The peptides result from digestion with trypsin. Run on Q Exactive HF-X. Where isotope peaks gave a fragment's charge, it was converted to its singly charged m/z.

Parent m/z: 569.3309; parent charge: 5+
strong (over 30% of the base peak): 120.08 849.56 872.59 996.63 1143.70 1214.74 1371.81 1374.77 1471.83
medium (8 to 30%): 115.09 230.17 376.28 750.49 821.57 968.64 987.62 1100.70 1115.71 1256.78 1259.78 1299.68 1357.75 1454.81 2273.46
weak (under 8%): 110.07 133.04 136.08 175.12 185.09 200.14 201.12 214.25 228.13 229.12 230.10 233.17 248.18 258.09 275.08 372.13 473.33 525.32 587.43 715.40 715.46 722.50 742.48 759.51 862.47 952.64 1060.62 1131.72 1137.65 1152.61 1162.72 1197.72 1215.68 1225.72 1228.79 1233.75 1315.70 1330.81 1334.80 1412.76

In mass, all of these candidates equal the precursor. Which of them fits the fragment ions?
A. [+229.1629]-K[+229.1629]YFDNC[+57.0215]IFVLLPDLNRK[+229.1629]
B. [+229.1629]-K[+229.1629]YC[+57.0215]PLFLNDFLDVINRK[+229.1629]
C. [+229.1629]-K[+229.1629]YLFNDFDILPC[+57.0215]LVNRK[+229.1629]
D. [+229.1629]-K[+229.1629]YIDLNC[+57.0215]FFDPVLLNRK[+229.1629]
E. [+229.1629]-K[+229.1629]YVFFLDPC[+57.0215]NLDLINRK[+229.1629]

Answer: E
Matching b and y ions: 4 for A, 5 for B, 3 for C, 6 for D and 15 for E.

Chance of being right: 99%
Identified fragments: immonium F at 120.08, immonium C(cam) at 133.04, immonium Y at 136.08, internal NL-CO at 200.14, internal LD-CO at 201.12, internal NL at 228.13, internal LD at 229.12, internal PC[+57.0215]-CO at 230.10, tag ion at 230.17, internal PC[+57.0215] at 258.09, internal C[+57.0215]N at 275.08, internal PC[+57.0215]N at 372.13, y1 at 376.28, b1 at 587.43, a2 at 722.50, y4-NH3 at 742.48, b2 at 750.49, y4 at 759.51, a3 at 821.57, b3 at 849.56, y5 at 872.59, a4 at 968.64, y6 at 987.62, b4 at 996.63, y7 at 1100.70, a5 at 1115.71, b5 at 1143.70, y8-NH3 at 1197.72, y8 at 1214.74, a6 at 1228.79, b6 at 1256.78, y9-NH3 at 1357.75, b7 at 1371.81, y9 at 1374.77, y10-NH3 at 1454.81, y10 at 1471.83